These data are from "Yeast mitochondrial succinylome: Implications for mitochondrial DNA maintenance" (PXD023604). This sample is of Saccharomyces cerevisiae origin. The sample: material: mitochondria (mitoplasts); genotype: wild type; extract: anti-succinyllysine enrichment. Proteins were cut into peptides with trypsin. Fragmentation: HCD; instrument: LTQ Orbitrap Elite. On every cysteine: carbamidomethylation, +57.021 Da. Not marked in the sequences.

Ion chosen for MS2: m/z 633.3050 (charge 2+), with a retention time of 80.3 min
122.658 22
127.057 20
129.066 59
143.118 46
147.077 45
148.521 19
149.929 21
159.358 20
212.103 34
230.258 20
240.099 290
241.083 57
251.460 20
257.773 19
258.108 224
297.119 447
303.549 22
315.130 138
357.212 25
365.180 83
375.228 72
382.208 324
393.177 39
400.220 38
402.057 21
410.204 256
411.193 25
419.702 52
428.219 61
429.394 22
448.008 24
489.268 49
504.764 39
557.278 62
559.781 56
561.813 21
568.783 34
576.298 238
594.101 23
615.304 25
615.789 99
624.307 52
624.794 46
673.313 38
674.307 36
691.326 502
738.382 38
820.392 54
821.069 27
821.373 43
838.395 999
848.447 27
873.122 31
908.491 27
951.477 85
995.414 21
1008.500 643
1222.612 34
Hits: {"EQGLFDSNK[Succinyl]K": "60%", "EQGLFDSNKK[Succinyl]": "40%"}
These differ only in where the modification sits.
Fragment matches (top candidate):
240.099	b2-H2O
241.083	b2-NH3
258.108	b2
297.119	b3-H2O
315.130	b3
357.212	y2-H2O
375.228	y2
400.220	a4
410.204	b4-H2O
419.702	y6^2+
428.219	b4
489.268	y3
557.278	b5-H2O
559.781	y9-H2O^2+
568.783	y9^2+
576.298	y4
624.794	parent-NH3^2+
673.313	y5-H2O
691.326	y5
820.392	y6-H2O
821.373	y6-NH3
838.395	y6
951.477	y7
1008.500	y8